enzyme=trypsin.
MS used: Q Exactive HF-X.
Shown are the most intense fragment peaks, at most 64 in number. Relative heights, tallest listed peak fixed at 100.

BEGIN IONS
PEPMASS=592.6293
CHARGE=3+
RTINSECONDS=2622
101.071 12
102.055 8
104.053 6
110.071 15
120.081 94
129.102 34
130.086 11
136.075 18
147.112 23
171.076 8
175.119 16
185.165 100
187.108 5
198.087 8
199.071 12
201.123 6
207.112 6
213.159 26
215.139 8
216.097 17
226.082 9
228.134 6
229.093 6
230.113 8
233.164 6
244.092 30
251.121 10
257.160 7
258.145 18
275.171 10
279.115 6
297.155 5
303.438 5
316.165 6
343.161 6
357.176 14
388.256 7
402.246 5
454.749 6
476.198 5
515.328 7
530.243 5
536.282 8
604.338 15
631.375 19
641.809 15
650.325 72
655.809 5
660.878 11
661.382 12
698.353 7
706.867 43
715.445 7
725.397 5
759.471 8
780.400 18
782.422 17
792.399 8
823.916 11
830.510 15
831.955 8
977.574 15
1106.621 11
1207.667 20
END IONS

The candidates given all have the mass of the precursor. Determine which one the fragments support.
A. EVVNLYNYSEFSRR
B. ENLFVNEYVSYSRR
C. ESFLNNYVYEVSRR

Candidate C.

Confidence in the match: 0.99
Peak annotations: 102.055 (a1) | 120.081 (imm F) | 136.075 (imm Y) | 175.119 (y1) | 199.071 (b2-H2O) | 454.749 (y7++) | 536.282 (y8++) | 641.809 (y10-NH3++) | 650.325 (y10++) | 698.353 (y11-NH3++) | 706.867 (y11++) | 780.400 (y12++) | 792.399 (y6-NH3) | 823.916 (y13++)